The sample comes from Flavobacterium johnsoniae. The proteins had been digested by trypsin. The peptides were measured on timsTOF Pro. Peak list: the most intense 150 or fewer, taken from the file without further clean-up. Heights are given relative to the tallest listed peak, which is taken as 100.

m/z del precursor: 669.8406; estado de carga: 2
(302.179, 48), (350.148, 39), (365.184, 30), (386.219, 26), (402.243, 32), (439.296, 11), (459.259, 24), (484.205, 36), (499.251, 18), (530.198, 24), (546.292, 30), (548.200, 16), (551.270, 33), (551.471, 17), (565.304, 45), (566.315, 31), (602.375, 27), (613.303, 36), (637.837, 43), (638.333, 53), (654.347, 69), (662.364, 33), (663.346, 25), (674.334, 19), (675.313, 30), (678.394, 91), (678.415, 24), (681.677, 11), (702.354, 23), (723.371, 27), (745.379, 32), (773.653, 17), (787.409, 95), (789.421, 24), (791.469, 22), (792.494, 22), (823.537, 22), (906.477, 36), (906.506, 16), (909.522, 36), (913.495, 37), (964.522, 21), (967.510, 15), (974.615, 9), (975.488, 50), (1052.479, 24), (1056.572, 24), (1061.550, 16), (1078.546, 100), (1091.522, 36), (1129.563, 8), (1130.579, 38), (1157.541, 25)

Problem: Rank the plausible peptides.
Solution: LM(+15.99)DGDLIYNLR, probability 99%

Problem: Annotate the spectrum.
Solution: 1078.546 (y(9)) | 678.394 (y(5)) | 638.333 (precursor-CH4SO 2+ isotope) | 565.304 (y(4)) | 637.837 (precursor-CH4SO 2+) | 484.205 (b(5)-CH4SO) | 613.303 (y(10) 2+) | 402.243 (y(3)) | 530.198 (b(5)-H2O) | 791.469 (y(6)) | 548.200 (b(5)) | 906.506 (y(7))

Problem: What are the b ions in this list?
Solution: b5.

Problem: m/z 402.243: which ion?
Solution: m/z 402.243 represents y(3), namely the last 3 residues (NLR), charge 1+.

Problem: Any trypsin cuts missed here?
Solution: No site was missed.